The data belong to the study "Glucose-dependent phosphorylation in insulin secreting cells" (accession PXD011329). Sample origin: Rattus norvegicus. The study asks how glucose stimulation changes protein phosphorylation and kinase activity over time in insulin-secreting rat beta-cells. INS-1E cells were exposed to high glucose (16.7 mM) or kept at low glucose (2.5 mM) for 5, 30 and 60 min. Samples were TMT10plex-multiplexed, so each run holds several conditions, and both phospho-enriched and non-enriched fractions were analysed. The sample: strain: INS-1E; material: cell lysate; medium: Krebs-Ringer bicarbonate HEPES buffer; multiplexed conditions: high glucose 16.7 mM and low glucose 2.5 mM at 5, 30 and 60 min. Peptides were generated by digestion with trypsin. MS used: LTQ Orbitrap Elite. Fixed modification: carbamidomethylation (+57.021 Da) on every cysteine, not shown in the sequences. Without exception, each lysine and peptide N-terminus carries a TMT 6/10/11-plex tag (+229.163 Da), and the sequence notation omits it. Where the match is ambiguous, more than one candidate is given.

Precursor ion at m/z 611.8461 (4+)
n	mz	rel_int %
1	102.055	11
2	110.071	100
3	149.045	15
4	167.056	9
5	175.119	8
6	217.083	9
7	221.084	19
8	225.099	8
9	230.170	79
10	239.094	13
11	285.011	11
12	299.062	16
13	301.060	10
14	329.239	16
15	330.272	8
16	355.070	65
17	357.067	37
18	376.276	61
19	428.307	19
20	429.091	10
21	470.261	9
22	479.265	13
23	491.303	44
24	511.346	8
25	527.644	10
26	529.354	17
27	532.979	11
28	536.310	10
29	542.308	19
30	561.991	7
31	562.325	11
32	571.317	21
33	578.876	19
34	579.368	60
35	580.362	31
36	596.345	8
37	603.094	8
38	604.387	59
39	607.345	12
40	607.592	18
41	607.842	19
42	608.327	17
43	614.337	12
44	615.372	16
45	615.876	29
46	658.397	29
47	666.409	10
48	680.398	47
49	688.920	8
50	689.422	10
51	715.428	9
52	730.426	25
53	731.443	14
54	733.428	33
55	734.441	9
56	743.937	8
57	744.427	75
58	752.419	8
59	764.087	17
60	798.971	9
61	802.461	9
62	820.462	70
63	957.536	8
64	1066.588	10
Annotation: 376.28 (y1) | 491.30 (y2) | 604.39 (y3) | 733.43 (y4) | 820.46 (y5) | 479.27 (y6^2+) | 329.24 (b1) | 428.31 (b2) | 529.35 (b3) | 658.40 (b4) | 615.88 (b7^2+) | 680.40 (b8^2+) | 744.43 (b9^2+) | 542.31 (b10^3+) | 571.32 (b11^3+) | 614.34 (b12^3+) | 470.26 (y6-18^2+) | 511.35 (b3-18) | 607.35 (parent-18^4+) | 607.59 (parent-17^4+) | 217.08 (int(ES)) | 225.10 (int(HS)) | 102.06 (immonium E) | 110.07 (immonium H) | 230.17 (whole tag) | 607.84 (parent-17^4+ iso1)
Best hit: VVTESQKEQHSELDK (99%)
Mods: only the fixed ones
Formula: C97[13C]12H181N24[15N]3O35
Error: +1.1 ppm
Bond coverage: 12 of 14
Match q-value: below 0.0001
Observed mass: 2443.355 Da
Order not fixed by the main ion series: S5-K7